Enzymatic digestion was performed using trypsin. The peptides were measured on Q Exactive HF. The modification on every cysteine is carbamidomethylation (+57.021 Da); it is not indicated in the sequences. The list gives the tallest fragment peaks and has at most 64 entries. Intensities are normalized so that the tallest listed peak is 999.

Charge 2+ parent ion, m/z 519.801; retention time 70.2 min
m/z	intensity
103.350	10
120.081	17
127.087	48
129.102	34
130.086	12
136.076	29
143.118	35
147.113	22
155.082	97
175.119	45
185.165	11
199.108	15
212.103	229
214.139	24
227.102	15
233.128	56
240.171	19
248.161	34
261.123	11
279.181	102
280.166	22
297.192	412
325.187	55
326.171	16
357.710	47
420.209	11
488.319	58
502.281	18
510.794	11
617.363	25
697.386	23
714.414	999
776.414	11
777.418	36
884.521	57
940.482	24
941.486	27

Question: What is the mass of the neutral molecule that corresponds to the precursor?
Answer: Mass (neutral) 1037.587 Da, computed as (m/z − 1.00728) × 2.

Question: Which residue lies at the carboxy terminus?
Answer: R = arginine.

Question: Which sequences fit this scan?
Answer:
1. GPGIPEVTLR: 0.99

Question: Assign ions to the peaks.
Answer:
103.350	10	?
120.081	17	?
127.087	48	a2
129.102	34	?
130.086	12	?
136.076	29	?
143.118	35	?
147.113	22	?
155.082	97	b2
175.119	45	y1
185.165	11	?
199.108	15	int PE-CO
212.103	229	b3
214.139	24	?
227.102	15	int PE
233.128	56	?
240.171	19	?
248.161	34	?
261.123	11	?
279.181	102	?
280.166	22	?
297.192	412	a4
325.187	55	b4
326.171	16	int PEV
357.710	47	y6++
420.209	11	?
488.319	58	y4
502.281	18	?
510.794	11	parent-H2O++
617.363	25	y5
697.386	23	y6-NH3
714.414	999	y6
776.414	11	?
777.418	36	?
884.521	57	y8
940.482	24	?
941.486	27	?

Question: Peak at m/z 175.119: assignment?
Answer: The peak at m/z 175.119 is y1: the last residue (R), charge 1+.

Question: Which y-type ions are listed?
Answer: y1, y4, y5, y6 and y8.

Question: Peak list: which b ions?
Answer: b2, b3 and b4.